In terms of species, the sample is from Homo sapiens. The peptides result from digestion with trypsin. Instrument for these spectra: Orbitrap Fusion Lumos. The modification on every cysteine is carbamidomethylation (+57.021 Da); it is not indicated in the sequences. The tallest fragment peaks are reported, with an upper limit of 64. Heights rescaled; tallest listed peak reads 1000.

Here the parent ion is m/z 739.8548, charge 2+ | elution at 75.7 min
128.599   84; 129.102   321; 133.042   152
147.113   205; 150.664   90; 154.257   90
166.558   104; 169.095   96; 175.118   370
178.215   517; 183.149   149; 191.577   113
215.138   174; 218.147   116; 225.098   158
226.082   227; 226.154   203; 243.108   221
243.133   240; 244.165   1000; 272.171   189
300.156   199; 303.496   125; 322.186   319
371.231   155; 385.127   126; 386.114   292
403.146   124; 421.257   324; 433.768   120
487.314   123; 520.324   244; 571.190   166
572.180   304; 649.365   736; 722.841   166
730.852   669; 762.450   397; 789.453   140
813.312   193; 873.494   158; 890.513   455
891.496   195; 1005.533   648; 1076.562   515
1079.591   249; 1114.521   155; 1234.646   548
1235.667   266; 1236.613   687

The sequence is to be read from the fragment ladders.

Precursor m/z 739.8548, charge 2+, neutral mass 1477.695 Da.

y ladder, starting at 19.018 for water plus a proton, read from the C-terminus:
y1 175.118: +156.100 = R
y2 322.186: +147.068 = F
y3 421.257: +99.071 = V
y4 520.324: +99.067 = V
y5 649.365: +129.041 = E
y6 762.450: +113.085 = L/I
y7 890.513: +128.063 = Q
y8 1005.533: +115.020 = D
y9 1076.562: +71.029 = A
Difference between MH+ and the last y ion: 402.14 = a gap of unknown composition

From these steps alone: {402.14}ADQLEVVFR. L = Leu or Ile.

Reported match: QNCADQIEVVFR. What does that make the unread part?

- QNC(+57.02): calculated 402.132, observed 402.14
The whole peptide comes to 1477.698 Da, against 1477.695 measured.

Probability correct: 0.99
Fragment annotation:
- 175.118: y1
- 322.186: y2
- 421.257: y3
- 520.324: y4
- 649.365: y5
- 762.450: y6
- 890.513: y7
- 1005.533: y8
- 1076.562: y9
- 1236.613: y10
- 243.108: b2
- 873.494: y7-NH3
- 225.098: b2-H2O
- 226.082: b2-NH3
- 385.127: b3-H2O
- 386.114: b3-NH3
- 571.190: b5-H2O
- 572.180: b5-NH3
- 813.312: b7-NH3
- 730.852: precursor-H2O²⁺
- 215.138: internal-IE-CO
- 243.133: internal-IE
- 133.042: Imm-C(cam)